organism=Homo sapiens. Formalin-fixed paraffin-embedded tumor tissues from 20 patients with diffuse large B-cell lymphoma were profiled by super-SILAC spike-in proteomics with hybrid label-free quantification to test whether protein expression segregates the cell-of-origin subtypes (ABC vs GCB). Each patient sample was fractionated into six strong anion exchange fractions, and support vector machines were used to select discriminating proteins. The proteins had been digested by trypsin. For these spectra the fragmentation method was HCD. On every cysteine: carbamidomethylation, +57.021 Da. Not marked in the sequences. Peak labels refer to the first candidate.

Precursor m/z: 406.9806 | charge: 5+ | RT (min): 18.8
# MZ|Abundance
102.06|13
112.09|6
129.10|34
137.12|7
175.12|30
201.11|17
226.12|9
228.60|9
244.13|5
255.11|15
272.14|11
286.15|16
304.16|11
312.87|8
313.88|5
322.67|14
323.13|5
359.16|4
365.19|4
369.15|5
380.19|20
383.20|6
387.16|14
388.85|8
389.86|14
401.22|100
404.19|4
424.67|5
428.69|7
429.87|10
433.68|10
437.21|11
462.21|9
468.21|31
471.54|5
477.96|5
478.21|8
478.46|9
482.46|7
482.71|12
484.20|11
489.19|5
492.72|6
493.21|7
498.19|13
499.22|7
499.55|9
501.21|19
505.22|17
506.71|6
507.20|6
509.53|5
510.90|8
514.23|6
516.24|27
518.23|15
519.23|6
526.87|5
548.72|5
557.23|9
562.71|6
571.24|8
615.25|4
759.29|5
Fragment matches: {"E immonium": 102.06, "R-NH3 immonium": 112.09, "y1": 175.12, "y3^2+": 201.11, "int DK": 244.13, "b2-NH3": 255.11, "b2": 272.14, "y2-H2O": 286.15, "y2": 304.16, "y5^2+": 322.67, "int DKD": 359.16, "b3-H2O": 369.15, "y6^2+": 380.19, "y3-H2O": 383.20, "b3": 387.16, "y3": 401.22, "y7-NH3^2+": 428.69, "y10^3+": 429.87, "y7^2+": 437.21, "y11^3+": 468.21, "y8-NH3^2+": 493.21, "y4-NH3": 499.22, "b4": 501.21, "b8-NH3^2+": 506.71, "y12^3+": 510.90, "y4": 516.24, "b9-NH3^2+": 571.24}
Best match: DRDNQDREENDKDPER [99%]
Monoisotopic mass: 2029.8686 Da | Share of listed intensity explained: 58% | Bonds covered: 12 of 15